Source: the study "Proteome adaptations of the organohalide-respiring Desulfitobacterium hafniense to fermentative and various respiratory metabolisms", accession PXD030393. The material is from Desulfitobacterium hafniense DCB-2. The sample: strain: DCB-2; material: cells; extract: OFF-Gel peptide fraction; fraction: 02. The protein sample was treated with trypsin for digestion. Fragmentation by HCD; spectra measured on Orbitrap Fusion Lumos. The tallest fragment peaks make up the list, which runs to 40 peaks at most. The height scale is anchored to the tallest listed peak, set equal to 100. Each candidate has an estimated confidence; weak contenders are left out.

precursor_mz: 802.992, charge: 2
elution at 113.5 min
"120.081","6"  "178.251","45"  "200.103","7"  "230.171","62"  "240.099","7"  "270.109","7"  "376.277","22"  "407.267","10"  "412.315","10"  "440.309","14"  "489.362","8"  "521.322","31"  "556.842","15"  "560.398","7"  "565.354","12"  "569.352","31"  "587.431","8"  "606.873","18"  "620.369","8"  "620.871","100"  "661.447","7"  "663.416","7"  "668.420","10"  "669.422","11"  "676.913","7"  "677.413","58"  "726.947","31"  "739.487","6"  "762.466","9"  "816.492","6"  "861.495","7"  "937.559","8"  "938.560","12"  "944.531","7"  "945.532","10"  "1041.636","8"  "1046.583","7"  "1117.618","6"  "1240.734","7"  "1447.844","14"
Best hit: [TMT6plex]-PIEVFETALK[TMT6plex]
Reliability: 99%
Modified residues: a TMT 6/10/11-plex tag on the N-terminus and a TMT 6/10/11-plex tag on K10
Formula: C70[13C]8H127N13[15N]2O20
Theoretical neutral mass: 1603.9591 Da
Explained intensity: 29%
Bonds covered: 7 of 9
Taxon: Desulfitobacterium hafniense
Cleavage: one end was not made by the enzyme
Ions assigned: 120.08 immonium F; 230.17 intact tag; 376.28 y_1; 412.32 a_2; 440.31 b_2; 489.36 y_2; 560.40 y_3; 569.35 b_3; 661.45 y_4; 668.42 b_4; 937.56 y_6; 944.53 b_6